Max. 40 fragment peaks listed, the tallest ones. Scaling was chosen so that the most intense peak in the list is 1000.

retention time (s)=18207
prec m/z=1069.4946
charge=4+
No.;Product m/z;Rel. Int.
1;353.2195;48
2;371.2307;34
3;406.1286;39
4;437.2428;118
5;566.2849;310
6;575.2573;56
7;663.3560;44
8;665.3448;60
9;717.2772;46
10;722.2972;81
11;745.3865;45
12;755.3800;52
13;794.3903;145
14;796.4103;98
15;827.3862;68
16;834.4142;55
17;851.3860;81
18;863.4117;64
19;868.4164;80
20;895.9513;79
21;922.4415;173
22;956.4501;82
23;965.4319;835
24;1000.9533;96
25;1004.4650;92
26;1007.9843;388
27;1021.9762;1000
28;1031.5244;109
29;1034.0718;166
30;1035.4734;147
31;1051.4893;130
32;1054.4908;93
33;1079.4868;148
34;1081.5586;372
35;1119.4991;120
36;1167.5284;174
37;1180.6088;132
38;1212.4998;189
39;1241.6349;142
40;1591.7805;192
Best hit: LGLSIDEDDEELRAEEDLPPLEEVEGAVEETSKM[Oxidation]EEVD (prob. 0.60) or something unlisted (prob. 0.40)
Measured neutral mass: 4273.949 Da
Peaks accounted for: 1212.4998 [y10]; 371.2307 [b4]; 965.4319 [b17++]; 1021.9762 [b18++ +L]; 353.2195 [b4-H2O]; 406.1286 [internal M[Oxidation]EE]; 437.2428 [internal PPLE]; 566.2849 [internal PPLEE]

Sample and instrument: The study covers Homo sapiens and Toxoplasma gondii RH. Experimental condition: strain: RH AP2XII-1 mAID / AP2XI-2 mAID; material: infected human foreskin fibroblast cells; genotype: AP2XII-1 and AP2XI-2 conditional double knockdown (auxin-inducible degron); treatment: indole-3-acetic acid (AP2 depletion); time: 48 h; medium: DMEM with 10% fetal bovine serum. Enzyme: trypsin. These spectra were measured on Q Exactive HF.